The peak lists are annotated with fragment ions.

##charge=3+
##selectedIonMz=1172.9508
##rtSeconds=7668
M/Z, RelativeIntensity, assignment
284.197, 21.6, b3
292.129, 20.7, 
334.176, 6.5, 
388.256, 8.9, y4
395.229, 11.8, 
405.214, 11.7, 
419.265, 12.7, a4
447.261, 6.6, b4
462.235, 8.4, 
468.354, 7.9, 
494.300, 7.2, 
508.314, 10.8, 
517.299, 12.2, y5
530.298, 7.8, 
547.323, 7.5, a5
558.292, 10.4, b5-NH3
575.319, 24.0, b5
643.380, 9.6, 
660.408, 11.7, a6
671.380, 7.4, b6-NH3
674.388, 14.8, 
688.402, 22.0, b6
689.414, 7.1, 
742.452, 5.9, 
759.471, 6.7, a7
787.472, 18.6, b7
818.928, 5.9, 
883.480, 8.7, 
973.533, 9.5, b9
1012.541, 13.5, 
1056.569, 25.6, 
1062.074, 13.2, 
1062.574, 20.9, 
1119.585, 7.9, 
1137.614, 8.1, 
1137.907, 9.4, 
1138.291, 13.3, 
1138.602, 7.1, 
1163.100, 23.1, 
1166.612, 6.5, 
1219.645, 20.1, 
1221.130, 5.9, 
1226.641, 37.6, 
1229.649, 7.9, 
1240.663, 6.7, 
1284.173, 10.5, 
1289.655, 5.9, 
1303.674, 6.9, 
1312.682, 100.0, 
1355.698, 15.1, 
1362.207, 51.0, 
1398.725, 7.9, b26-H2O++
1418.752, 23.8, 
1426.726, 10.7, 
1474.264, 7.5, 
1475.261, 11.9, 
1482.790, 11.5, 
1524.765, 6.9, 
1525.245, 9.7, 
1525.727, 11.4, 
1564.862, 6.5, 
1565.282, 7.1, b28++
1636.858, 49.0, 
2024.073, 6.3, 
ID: LGLYQLVGEISDVGTTK[+58.0055]PIAEPTEMLWEAGIK
P(correct): 0.30
Alternative assignments: something unlisted (confidence 0.70)
Neutral mass: 3515.831 Da

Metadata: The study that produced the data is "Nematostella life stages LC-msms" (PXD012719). The sample analysed here came from Nematostella vectensis. Proteolysis was carried out with trypsin. MS2 spectra: HCD, acquired on Q Exactive.